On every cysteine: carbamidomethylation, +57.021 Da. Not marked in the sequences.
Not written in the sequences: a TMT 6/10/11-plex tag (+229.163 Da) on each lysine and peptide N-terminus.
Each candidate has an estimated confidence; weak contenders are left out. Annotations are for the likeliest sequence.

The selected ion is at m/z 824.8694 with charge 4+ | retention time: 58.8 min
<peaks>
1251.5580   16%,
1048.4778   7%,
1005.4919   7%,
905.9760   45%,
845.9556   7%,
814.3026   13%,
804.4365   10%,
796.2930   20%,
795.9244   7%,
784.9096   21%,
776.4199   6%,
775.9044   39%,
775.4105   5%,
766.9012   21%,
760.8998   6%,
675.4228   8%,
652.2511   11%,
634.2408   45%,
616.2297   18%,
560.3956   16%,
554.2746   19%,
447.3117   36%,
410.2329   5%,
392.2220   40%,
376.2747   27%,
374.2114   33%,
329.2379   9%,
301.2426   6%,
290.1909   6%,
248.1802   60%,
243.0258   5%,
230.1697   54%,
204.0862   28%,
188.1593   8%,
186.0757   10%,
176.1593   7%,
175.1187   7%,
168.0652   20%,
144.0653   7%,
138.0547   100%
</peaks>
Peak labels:
oxonium HexNAc fragment	138.0547
oxonium HexNAc fragment	144.0653
oxonium HexNAc-2H2O	168.0652
oxonium HexNAc-H2O	186.0757
oxonium HexNAc	204.0862
cleaved tag	230.1697
a_1	301.2426
b_1	329.2379
y_1	376.2747
y_2	447.3117
y_3	560.3956
y_4	675.4228
Y0^2	804.4365
Y1^2	905.9760
b_7	1048.4778
Possible identities:
  VNETEMDIAK carrying about 1687 Da of N-glycan of unsettled composition, taking the precursor as the M+2 isotope peak, probability 90%
Precursor neutral mass: 3295.448 Da

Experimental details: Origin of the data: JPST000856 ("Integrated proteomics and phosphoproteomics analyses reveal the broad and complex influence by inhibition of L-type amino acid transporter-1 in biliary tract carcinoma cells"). The analysed material came from Homo sapiens. Experimental condition: strain: KKU-213; material: biliary tract cancer cells; extract: IMAC phosphopeptide enrichment. Protease used: trypsin. Source instrument: Q Exactive.